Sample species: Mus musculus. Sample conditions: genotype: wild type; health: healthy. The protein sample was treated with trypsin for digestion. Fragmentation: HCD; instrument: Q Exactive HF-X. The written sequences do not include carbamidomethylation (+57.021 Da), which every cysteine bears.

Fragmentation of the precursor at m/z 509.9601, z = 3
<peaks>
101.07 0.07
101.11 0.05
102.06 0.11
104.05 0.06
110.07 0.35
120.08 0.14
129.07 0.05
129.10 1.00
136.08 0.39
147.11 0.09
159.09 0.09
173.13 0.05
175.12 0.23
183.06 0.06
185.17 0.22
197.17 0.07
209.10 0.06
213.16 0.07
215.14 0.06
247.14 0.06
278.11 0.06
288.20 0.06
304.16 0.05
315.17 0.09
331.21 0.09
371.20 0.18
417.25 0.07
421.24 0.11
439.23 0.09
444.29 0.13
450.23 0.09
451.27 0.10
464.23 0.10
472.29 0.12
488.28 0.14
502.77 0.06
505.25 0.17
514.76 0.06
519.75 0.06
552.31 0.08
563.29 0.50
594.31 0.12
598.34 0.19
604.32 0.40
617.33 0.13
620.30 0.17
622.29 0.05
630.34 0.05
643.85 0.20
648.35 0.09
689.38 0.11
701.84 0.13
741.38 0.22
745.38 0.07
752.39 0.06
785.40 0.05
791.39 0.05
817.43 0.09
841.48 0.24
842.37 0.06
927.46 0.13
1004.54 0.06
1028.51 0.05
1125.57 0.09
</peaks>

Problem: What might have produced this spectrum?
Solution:
1. KIVGAEIQHITYR, 99%

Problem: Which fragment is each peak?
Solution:
  101.07 imm Q
  101.11 a1+
  102.06 imm E
  110.07 imm H
  136.08 imm Y
  175.12 y1+
  371.20 internal-EIQ
  439.23 y3+
  552.31 y4+
  594.31 y10++
  643.85 y11++
  689.38 y5+
  817.43 y6+
Likely co-fragmented peptide: KYNPTWHCIVGR (3+, m/z 510.93): y3+ 331.21, y4+ 444.29, y5+ 604.32, y6+ 741.38, y7+ 927.46, y8+ 1028.51, y9+ 1125.57